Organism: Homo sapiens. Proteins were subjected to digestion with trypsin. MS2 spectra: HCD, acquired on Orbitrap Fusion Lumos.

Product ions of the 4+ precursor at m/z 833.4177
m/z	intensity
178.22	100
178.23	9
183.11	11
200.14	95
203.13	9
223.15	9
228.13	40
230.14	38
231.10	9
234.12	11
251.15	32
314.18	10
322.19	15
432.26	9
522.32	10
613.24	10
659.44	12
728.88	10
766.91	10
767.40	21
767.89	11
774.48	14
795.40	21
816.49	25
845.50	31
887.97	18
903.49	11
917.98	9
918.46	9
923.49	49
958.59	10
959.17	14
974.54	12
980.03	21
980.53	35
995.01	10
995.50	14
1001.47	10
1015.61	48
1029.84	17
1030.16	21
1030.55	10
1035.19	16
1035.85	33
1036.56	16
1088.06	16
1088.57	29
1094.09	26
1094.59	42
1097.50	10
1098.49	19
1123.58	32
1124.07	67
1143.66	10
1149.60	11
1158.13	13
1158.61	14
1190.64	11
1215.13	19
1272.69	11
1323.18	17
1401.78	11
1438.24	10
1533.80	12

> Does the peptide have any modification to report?
Yes. Present: a diglycine remnant of ubiquitin on K15.

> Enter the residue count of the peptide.
The peptide is 29 residues long.

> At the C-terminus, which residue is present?
K (lysine).

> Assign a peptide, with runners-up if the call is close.
NLTEDNSQNQDLIAK[GG]MEEQGLADASLLKK
Estimated probability: 99%
Runners-up: nothing close

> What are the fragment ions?
659.44 y6 | 774.48 y7 | 845.50 y8 | 958.59 y9 | 1015.61 y10 | 1143.66 y11 | 1401.78 y13 | 766.91 y14^2 | 887.97 y15^2 | 923.49 y16^2 | 980.03 y17^2 | 1036.56 y18^2 | 1094.09 y19^2 | 1158.13 y20^2 | 1215.13 y21^2 | 1035.19 y27^3 | 228.13 b2 | 1149.60 y20-17^2 | 200.14 a2 | 980.53 y17^2 13C | 1094.59 y19^2 13C

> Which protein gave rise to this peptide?
Ataxin-10 (ATXN10, Q9UBB4), residues 424 to 452.

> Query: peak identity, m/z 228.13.
You are looking at b2 at m/z 228.13, which corresponds to the first 2 residues (NL), charge 1+.